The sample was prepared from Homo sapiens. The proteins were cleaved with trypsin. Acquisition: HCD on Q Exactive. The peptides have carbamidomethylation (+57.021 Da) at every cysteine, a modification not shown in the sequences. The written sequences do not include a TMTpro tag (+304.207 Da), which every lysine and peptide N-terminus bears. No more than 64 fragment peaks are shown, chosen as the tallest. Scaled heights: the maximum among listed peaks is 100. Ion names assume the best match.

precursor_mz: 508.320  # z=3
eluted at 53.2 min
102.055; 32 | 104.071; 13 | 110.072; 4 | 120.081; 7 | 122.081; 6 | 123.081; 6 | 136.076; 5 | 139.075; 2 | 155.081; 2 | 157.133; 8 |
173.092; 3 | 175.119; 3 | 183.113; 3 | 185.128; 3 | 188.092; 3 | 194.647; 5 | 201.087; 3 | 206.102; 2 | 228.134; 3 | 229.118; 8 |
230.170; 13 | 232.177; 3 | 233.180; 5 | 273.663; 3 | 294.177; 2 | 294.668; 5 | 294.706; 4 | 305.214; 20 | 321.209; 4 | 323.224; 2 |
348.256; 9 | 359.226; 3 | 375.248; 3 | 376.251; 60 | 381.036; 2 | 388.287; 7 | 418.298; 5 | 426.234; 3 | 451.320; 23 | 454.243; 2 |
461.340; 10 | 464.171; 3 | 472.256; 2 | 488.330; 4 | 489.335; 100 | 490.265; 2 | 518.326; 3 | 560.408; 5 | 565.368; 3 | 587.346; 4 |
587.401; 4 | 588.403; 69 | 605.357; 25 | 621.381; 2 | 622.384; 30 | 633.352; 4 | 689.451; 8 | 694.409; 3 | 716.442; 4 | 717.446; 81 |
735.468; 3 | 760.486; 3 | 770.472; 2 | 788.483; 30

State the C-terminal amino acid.
It is lysine (K).

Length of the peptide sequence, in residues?
It contains 9 residues.

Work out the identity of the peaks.
b2 (489.335), b4 (717.446), b3 (588.403), b1 (376.251), imm(E) (102.055), y3 (622.384), b5 (788.483), y3-NH3 (605.357), y1 (451.320), tag ion (305.214), a2 (461.340), a1 (348.256), internal AL-CO (157.133), internal VE (229.118), a4 (689.451), a3 (560.408), internal EA-CO (173.092), internal LN (228.134), internal EA (201.087), a5 (760.486), y4 (735.468), internal AL (185.128), b5-H2O (770.472)

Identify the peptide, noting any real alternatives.
AIVEALNGK, probability 0.99

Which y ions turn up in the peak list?
y1, y3 and y4.

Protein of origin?
Parkinson disease protein 7 (PARK7, Q99497), residues 167 to 175.

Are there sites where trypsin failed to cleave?
Zero missed sites.

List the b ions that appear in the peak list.
b1, b2, b3, b4 and b5.